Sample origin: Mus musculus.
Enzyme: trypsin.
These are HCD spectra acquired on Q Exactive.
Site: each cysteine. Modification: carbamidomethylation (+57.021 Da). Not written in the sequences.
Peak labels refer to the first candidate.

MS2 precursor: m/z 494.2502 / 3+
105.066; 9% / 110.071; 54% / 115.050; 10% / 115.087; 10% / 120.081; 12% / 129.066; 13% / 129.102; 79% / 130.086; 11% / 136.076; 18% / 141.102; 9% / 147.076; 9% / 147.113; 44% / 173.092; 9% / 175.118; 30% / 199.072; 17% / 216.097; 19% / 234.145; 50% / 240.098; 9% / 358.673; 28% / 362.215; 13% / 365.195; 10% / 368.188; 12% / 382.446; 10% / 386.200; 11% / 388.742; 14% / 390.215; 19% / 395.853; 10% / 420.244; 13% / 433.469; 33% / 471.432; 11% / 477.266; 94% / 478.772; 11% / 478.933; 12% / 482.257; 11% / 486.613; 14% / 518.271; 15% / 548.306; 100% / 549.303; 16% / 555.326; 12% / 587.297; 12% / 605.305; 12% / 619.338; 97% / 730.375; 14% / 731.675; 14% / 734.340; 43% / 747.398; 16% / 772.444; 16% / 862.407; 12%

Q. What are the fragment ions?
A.
mz,ion
147.113,y1
234.145,y2
420.244,y4
477.266,y5
548.306,y6
619.338,y7
747.398,y8
390.215,b2
518.271,b3
605.305,b4
734.340,b5
862.407,b6
129.102,y1-H2O
130.086,y1-NH3
730.375,y8-NH3
365.195,y8-H2O(2+)
587.297,b4-H2O
358.673,b5-H2O(2+)
362.215,a2
129.066,AG internal
216.097,QS internal
120.081,immonium F

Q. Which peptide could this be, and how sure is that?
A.
1) K(gg)FQSEQAAGSVSK 99%

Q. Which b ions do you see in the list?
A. b2, b3, b4, b5 and b6.

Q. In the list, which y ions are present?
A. y1, y2, y4, y5, y6, y7 and y8.